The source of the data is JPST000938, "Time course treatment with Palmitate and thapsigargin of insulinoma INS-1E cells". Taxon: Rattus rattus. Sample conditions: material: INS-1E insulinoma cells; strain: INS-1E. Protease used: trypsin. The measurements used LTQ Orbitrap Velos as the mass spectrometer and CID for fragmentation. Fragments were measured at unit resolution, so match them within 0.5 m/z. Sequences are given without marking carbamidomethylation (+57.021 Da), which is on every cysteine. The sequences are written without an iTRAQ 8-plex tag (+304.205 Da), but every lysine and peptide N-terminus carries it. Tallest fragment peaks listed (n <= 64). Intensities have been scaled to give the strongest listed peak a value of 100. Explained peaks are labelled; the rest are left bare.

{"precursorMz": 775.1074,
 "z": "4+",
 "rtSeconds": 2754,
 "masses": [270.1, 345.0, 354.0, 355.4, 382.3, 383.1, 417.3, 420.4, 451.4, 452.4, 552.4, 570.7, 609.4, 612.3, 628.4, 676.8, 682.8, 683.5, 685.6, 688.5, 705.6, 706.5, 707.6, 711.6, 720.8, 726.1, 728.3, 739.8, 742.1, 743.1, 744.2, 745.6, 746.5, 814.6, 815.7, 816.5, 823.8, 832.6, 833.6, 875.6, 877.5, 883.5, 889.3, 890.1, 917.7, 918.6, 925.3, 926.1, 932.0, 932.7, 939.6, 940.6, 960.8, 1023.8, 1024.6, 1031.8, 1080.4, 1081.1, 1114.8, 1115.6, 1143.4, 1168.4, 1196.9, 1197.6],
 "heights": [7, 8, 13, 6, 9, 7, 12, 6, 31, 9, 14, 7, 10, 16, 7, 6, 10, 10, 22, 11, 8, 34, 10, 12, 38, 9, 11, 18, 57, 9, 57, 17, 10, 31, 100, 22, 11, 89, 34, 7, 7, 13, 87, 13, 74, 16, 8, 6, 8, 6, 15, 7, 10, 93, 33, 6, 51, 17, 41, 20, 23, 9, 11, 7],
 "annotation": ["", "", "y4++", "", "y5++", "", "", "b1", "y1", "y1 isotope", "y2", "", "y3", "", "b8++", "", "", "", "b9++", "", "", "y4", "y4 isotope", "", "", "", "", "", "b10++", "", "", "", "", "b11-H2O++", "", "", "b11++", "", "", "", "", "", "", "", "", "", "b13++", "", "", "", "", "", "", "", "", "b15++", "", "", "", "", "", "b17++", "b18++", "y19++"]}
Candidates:
#1 DM(+15.99)HGDSEYNIM(+31.99)FGPDICGPGTK | tentative, 55%
#2 DMH(+15.99)GDSEYNIM(+31.99)FGPDICGPGTK | speculative, 15%
#3 DMHGDSEYNIM(+31.99)FGPDICGP(+15.99)GTK | speculative, 10%
The fragments leave the site open.
Protein match: Calreticulin (Calr, P18418) | Location: 121-142 | Measured neutral mass: 3096.400 Da